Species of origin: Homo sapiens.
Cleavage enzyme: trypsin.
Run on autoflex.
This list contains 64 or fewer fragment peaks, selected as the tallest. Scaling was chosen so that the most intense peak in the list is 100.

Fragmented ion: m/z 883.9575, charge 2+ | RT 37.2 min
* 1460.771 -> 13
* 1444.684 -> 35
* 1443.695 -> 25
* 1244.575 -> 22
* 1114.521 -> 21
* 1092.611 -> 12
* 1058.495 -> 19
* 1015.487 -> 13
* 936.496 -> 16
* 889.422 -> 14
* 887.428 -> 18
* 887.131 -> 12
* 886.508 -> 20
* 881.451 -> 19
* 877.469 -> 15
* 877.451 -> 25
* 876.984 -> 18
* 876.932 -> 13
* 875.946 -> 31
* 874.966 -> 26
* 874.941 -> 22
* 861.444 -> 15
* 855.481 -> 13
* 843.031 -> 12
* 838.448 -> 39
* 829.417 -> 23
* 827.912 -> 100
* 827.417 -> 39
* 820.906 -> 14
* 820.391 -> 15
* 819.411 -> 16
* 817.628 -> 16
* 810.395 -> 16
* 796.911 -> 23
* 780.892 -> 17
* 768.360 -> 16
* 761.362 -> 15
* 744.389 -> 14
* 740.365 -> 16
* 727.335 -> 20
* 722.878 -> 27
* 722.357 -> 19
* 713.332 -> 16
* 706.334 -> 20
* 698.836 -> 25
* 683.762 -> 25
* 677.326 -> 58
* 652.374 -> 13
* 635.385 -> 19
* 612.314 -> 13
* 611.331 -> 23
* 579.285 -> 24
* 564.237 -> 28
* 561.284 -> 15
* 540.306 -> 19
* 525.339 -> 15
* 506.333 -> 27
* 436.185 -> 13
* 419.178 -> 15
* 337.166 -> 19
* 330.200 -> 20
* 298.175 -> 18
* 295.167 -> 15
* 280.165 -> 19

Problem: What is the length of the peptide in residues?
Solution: Length: 15 residues.

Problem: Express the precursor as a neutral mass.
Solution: 1765.900 Da; that is (m/z − 1.00728) times 2.

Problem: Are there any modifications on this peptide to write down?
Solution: Yes. What should be reported: carbamidomethylation on C14.

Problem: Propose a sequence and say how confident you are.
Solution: {"IPISLETQAHIQEC[Carbamidomethyl]K": "99%"}

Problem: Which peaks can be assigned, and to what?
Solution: internal-PIS-H2O = 280.165, internal-PIS = 298.175, y3 = 436.185, b5-H2O = 506.333, y4 = 564.237, b6-H2O = 635.385, y5 = 677.326, y12-H2O^2 = 713.332, y12^2 = 722.357, y14^2 = 827.417, precursor-H2O^2 = 874.966, b9-NH3 = 936.496, y9 = 1114.521, y12 = 1443.695, b13 = 1460.771

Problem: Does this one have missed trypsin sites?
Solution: No, none.

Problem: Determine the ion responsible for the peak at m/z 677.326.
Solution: The ion y5 accounts for m/z 677.326: the last 5 residues (IQECK), charge 1+.